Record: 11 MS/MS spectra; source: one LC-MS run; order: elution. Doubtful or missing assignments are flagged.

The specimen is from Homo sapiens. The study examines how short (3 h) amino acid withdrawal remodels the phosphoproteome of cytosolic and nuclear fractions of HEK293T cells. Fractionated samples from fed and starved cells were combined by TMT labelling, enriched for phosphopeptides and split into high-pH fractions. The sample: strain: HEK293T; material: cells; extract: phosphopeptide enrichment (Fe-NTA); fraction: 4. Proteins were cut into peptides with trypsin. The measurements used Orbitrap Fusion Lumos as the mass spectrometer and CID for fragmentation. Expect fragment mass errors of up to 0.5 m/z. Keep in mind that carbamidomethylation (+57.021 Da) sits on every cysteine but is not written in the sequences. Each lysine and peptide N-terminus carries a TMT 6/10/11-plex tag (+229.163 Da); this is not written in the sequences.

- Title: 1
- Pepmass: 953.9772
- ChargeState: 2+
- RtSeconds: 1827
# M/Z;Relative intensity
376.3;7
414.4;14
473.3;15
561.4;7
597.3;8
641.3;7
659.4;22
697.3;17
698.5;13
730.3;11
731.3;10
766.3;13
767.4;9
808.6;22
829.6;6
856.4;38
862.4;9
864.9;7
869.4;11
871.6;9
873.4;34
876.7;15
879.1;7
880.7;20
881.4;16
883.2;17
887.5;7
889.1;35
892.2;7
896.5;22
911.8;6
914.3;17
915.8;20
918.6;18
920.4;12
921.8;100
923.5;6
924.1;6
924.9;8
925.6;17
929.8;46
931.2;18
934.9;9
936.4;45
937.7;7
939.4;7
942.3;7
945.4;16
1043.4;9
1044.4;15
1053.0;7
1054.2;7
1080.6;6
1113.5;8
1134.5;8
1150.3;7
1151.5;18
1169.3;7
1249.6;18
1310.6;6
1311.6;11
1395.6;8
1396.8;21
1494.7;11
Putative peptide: AIPADS(+79.97)PTDQEPK
Probability correct: 0.70
Runners-up: WGGIMVYNVDS(+79.97)K (prob. 0.10); another sequence or form (prob. 0.20)
Interpreted peaks (first sequence):
376.3,y_1
414.4,b_2
473.3,y_2
697.3,b_5
730.3,y_4
766.3,b_6-H3PO4
1043.4,y_7
1044.4,b_8-H2O
1395.6,y_11-H3PO4
1396.8,y_10

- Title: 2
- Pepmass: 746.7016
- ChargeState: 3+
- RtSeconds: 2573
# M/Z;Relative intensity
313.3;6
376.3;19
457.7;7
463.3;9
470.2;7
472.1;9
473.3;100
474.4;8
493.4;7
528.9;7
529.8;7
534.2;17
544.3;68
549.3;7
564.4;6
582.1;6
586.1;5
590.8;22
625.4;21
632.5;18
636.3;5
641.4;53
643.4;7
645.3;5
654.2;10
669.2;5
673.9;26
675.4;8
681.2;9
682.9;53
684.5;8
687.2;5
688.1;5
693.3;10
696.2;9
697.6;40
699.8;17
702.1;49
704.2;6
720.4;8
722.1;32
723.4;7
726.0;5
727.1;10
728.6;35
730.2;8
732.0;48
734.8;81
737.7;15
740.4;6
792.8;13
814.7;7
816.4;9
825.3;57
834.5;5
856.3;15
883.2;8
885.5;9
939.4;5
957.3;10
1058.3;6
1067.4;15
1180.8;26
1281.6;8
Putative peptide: GVYSSTNELTTDST(+79.97)PK
Probability correct: 0.90
Interpreted peaks:
376.3,y_1
473.3,y_2
474.4,y_2 isotope
534.2,b_8++
549.3,b_3
590.8,b_9++
632.5,b_10-H2O++
641.4,b_10++
643.4,y_4-H3PO4
654.2,y_3
682.9,b_11-H2O++
740.4,b_12-H2O++
792.8,b_13++ or y_12-H2O++
834.5,b_14-H3PO4++
856.3,y_5
883.2,b_15-H3PO4++ or b_14++
939.4,y_6-H2O
957.3,y_6
1058.3,y_7
1067.4,b_8
1180.8,b_9
1281.6,b_10

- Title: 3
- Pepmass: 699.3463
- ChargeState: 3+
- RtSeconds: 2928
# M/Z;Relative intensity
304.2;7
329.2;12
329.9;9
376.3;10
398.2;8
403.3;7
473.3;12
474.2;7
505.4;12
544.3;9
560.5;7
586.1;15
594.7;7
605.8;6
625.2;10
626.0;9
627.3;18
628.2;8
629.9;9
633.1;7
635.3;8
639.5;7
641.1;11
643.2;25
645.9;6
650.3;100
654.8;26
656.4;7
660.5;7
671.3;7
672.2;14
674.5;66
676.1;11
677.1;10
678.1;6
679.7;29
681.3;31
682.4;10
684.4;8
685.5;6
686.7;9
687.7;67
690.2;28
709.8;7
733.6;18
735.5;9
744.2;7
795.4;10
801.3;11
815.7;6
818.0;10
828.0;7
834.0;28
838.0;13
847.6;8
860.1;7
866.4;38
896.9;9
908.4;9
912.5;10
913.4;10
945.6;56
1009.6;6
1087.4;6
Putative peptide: ATPGAPALTSM(+15.99)T(+79.97)PTAVER
Probability correct: 0.90
Runners-up: ATPGAPALTS(+79.97)M(+15.99)TPTAVER (prob. 0.10)
Too few site-determining ions to place the modification firmly.
Interpreted peaks (first sequence):
304.2,y_2
403.3,y_3
505.4,b_9++
544.3,y_9++
594.7,y_10++
627.3,b_5
628.2,b_5 isotope
672.2,y_6
686.7,y_12++ or y_13-H3PO4++
735.5,y_13++
795.4,b_7
896.9,b_16++
908.4,b_8
912.5,b_17-H3PO4++
1009.6,b_9
1087.4,y_9

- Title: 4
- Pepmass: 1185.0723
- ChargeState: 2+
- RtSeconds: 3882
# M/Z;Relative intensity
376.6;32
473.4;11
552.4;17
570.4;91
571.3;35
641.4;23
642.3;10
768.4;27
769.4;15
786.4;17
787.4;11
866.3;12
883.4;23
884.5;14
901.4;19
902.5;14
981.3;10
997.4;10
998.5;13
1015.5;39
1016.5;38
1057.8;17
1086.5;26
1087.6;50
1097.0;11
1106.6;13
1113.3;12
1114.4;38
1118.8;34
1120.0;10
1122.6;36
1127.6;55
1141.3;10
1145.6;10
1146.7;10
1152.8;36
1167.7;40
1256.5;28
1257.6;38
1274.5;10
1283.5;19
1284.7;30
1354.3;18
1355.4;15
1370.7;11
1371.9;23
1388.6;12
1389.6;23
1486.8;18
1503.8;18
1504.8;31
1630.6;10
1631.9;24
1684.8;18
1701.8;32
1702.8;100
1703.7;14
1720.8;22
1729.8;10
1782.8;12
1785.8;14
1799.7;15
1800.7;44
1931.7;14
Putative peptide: RT(+79.97)PSDDEEDNLFAPPK
Probability correct: 0.80
Runners-up: RTPS(+79.97)DDEEDNLFAPPK (prob. 0.20)
Too few site-determining ions to place the modification firmly.
Interpreted peaks (first sequence):
473.4,y_2
552.4,y_3-H2O
570.4,y_3
571.3,y_3 isotope
641.4,y_4
642.3,y_4 isotope
768.4,b_5-H3PO4
769.4,b_5-H3PO4 isotope
866.3,b_5
883.4,b_6-H3PO4
884.5,b_6-H3PO4 isotope
901.4,y_6
981.3,b_6
997.4,b_15++ or y_7-H2O
998.5,y_7-NH3
1015.5,y_7
1256.5,b_9-H3PO4
1370.7,b_10-H3PO4 or y_10-H2O
1388.6,y_10
1486.8,y_11-NH3
1503.8,y_11
1630.6,b_12-H3PO4
1701.8,b_13-H3PO4
1782.8,b_13-NH3
1785.8,y_14-NH3
1799.7,b_13

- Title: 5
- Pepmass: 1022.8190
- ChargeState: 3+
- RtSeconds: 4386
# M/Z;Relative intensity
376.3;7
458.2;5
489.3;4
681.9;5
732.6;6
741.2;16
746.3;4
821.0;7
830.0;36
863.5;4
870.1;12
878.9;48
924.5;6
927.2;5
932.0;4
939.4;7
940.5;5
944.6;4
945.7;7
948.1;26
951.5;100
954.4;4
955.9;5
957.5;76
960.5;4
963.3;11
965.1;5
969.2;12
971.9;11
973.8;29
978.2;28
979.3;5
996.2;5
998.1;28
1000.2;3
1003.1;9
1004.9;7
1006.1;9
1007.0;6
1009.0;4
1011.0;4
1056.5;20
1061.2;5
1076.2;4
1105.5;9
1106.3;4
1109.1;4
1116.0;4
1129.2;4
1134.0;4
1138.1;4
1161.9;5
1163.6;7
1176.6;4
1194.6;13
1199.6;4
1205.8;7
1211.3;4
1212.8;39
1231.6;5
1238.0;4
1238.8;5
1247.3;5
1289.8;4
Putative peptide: VEPADSVESS(+79.97)PPSITHS(+79.97)PQNELK
Probability correct: 0.75
Runners-up: VEPADSVES(+79.97)SPPSITHS(+79.97)PQNELK (prob. 0.10); VEPADSVESS(+79.97)PPSIT(+79.97)HSPQNELK (prob. 0.05)
Too few site-determining ions to place the modification firmly.
Interpreted peaks (first sequence):
376.3,y_1
458.2,b_2
489.3,y_2
741.2,b_5
830.0,y_13-H3PO4++ or y_12++
870.1,y_13-H2O++
878.9,y_13++
957.5,y_6
971.9,b_16++
1006.1,y_15++
1056.5,b_8

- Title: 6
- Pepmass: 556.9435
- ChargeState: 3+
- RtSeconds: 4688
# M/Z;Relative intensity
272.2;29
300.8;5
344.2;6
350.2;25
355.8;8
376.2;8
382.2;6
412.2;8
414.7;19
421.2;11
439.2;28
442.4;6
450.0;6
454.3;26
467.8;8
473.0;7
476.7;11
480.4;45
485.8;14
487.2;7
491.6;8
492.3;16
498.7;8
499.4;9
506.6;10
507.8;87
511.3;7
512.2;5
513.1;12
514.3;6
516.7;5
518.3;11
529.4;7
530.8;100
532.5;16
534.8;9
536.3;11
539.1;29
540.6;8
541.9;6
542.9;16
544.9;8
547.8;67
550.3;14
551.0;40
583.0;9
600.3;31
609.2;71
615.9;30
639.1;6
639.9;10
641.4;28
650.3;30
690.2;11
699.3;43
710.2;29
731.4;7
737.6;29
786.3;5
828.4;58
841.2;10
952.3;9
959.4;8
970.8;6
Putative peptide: EQLVEMTGLS(+79.97)PR
Probability correct: 0.99
Interpreted peaks:
272.2,y_2
355.8,y_6++
412.2,y_7-H2O++
421.2,y_7++ or y_3-H2O
439.2,y_3
454.3,y_4-H3PO4
476.7,y_8-H2O++
480.4,b_6++
485.8,y_8++
487.2,b_2
511.3,y_5-H3PO4
530.8,b_7++
542.9,y_10-H3PO4++
550.3,b_8-H2O++
551.0,precursor-H2O+++
600.3,b_3
609.2,y_5
615.9,b_9++
650.3,b_10-H3PO4++
699.3,b_4 or b_10++
710.2,y_6
828.4,b_5
841.2,y_7
959.4,b_6

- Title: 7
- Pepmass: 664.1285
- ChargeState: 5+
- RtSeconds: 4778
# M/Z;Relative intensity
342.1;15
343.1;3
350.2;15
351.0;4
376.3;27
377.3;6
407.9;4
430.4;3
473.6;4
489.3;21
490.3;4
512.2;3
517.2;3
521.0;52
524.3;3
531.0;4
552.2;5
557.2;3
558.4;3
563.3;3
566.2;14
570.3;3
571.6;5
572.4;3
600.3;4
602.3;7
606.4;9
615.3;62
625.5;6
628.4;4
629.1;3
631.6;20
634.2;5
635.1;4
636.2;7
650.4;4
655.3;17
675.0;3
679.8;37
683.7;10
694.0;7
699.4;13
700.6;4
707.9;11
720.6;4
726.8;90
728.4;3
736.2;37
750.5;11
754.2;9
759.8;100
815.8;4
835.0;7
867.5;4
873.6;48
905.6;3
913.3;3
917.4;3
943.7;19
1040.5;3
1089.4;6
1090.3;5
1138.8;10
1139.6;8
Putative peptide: KVSGDSS(+79.97)HTETT(+79.97)AEEVPEDPLLK
Probability correct: 0.10
Runners-up: KVSGDSS(+79.97)HTET(+79.97)TAEEVPEDPLLK (prob. 0.10); KVSGDS(+79.97)SHTETT(+79.97)AEEVPEDPLLK (prob. 0.10); KVSGDS(+79.97)SHTET(+79.97)TAEEVPEDPLLK (prob. 0.10); another sequence or form (prob. 0.60)
Too few site-determining ions to place the modification firmly.
Interpreted peaks (first sequence):
350.2,y_4++
376.3,y_1
377.3,y_1 isotope
489.3,y_2
490.3,y_2 isotope
521.0,y_7++
602.3,y_3
683.7,b_14+++
699.4,y_4
700.6,y_4 isotope
726.8,b_15+++
759.8,b_16+++
873.6,b_19+++
943.7,y_6 or b_21+++
1138.8,b_16++ or b_17-H3PO4++
1139.6,y_8

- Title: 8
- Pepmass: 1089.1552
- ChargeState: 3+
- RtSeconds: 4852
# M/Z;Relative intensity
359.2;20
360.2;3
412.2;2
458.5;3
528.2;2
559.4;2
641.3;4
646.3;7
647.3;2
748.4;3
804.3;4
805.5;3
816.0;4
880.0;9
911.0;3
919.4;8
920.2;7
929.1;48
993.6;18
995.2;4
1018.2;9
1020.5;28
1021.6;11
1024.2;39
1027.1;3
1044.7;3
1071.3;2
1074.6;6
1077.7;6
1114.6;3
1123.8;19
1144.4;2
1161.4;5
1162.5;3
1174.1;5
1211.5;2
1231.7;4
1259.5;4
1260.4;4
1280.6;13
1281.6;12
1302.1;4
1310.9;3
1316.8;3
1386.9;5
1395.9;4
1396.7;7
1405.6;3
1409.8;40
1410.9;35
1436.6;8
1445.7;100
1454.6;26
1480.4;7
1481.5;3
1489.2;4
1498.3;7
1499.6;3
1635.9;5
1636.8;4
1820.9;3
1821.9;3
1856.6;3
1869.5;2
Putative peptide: GIQLYDTPYEPEGQSVDSDS(+79.97)ESTVSPR
Probability correct: 0.70
Runners-up: GIQLYDTPYEPEGQSVDS(+79.97)DSESTVSPR (prob. 0.25); GIQLYDTPYEPEGQSVDSDSES(+79.97)TVSPR (prob. 0.05)
Too few site-determining ions to place the modification firmly.
Interpreted peaks (first sequence):
359.2,y_3
360.2,y_3 isotope
528.2,b_3
559.4,y_5
641.3,b_4
646.3,y_6
647.3,y_6 isotope
804.3,b_5
816.0,y_15++
880.0,y_17-H3PO4++
911.0,b_14++
919.4,b_6
929.1,y_17++
993.6,y_18++
1020.5,b_7
1021.6,b_7 isotope
1074.6,y_20-H3PO4++
1114.6,y_20-H2O++
1123.8,y_20++
1144.4,y_10
1161.4,y_11-H3PO4
1174.1,y_21++
1231.7,y_22++
1259.5,y_11
1280.6,b_9
1281.6,b_9 isotope
1409.8,b_10
1410.9,b_10 isotope
1445.7,y_13
1635.9,b_12
1636.8,b_12 isotope
1820.9,b_14
1821.9,b_14 isotope
1856.6,y_17

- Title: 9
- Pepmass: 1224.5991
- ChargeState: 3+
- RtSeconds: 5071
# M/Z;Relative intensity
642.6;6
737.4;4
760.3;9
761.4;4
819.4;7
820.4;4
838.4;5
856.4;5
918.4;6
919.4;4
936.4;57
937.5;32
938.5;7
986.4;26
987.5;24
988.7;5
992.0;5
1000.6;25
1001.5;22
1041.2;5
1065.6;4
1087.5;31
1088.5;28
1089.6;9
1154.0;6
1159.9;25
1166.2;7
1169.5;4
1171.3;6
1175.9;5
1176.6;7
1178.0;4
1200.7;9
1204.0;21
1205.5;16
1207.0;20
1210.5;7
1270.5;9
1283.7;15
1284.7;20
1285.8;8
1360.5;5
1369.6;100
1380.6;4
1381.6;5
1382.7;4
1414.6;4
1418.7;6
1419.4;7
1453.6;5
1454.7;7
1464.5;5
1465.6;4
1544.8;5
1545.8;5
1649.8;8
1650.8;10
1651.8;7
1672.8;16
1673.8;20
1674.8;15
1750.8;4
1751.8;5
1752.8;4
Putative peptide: T(+79.97)PETVVPTAPELQPSTSTDQPVTPEPTSQATR
Probability correct: 0.75
Runners-up: TPET(+79.97)VVPTAPELQPSTSTDQPVTPEPTSQATR (prob. 0.10)
Too few site-determining ions to place the modification firmly.
Interpreted peaks (first sequence):
760.3,y_7
761.4,y_7 isotope
819.4,b_5-H2O
820.4,b_5-H2O isotope
838.4,b_6-H3PO4
918.4,b_6-H2O
919.4,b_6-H2O isotope
936.4,b_6
937.5,b_6 isotope
986.4,y_9
1000.6,y_19++
1087.5,y_10
1169.5,y_11-NH3
1205.5,b_9
1283.7,y_12
1544.8,b_12
1545.8,b_12 isotope
1649.8,b_30-H3PO4++
1672.8,b_13
1673.8,b_13 isotope
1751.8,b_14-H2O

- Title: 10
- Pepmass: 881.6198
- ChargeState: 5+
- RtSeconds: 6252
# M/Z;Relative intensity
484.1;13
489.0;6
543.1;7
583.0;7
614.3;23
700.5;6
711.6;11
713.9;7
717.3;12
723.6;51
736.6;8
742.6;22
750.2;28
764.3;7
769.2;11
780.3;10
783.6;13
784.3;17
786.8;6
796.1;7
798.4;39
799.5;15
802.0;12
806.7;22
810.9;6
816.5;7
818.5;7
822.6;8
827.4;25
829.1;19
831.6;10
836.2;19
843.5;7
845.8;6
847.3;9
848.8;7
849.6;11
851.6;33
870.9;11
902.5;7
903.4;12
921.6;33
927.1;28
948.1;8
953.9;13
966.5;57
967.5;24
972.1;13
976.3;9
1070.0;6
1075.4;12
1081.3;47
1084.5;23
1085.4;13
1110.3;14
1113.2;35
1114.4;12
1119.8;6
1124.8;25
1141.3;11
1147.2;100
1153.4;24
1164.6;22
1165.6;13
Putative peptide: LAEAPSPAPTPS(+79.97)PTPVEDLGPQTSTSPGRLS(+79.97)PDFAEELR
Probability correct: 0.60
Runners-up: LAEAPSPAPTPSPT(+79.97)PVEDLGPQTSTSPGRLS(+79.97)PDFAEELR (prob. 0.25); another sequence or form (prob. 0.15)
Too few site-determining ions to place the modification firmly.
Interpreted peaks (first sequence):
543.1,b_3
614.3,b_4
723.6,y_19+++
742.6,y_20+++
764.3,y_6
780.3,b_6-H2O or y_21+++
798.4,b_6
799.5,b_6 isotope
827.4,y_14++
921.6,y_16++
966.5,b_8
967.5,b_8 isotope
972.1,y_17++
976.3,y_8
1070.0,b_20-H3PO4++
1081.3,y_29+++ or b_19-H2O++
1084.5,y_19++
1113.2,y_20++
1147.2,y_31+++
1164.6,b_10
1165.6,b_10 isotope

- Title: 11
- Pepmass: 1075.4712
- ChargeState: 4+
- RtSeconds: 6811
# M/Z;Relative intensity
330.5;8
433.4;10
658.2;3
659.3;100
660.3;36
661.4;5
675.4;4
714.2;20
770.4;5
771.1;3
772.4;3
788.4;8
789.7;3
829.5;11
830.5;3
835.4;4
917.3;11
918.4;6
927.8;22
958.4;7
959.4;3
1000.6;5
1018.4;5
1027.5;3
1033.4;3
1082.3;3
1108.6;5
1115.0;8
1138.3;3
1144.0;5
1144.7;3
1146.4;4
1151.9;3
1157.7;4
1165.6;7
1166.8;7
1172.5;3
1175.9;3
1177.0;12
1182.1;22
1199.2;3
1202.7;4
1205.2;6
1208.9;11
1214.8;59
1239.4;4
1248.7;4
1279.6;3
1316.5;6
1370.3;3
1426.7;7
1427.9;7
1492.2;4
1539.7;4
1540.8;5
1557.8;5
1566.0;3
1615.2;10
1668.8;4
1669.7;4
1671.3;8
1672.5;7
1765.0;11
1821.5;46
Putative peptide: SSGDVLETFNFLENADDS(+79.97)DEDEENDMIEGIPEGK
Probability correct: 0.90
Interpreted peaks:
330.5,y_4++
433.4,y_2
659.3,y_4
660.3,y_4 isotope
675.4,b_5
714.2,b_11++
772.4,y_5
788.4,b_6
829.5,y_6
830.5,y_6 isotope
917.3,b_7
918.4,b_7 isotope
927.8,b_15++
958.4,y_7
959.4,y_7 isotope
1018.4,b_8
1108.6,y_17++
1165.6,b_9
1199.2,b_20-H3PO4++
1202.7,y_9
1279.6,b_10
1370.3,b_22++
1426.7,b_11
1539.7,b_12
1668.8,b_13
1669.7,b_13 isotope
1671.3,b_27++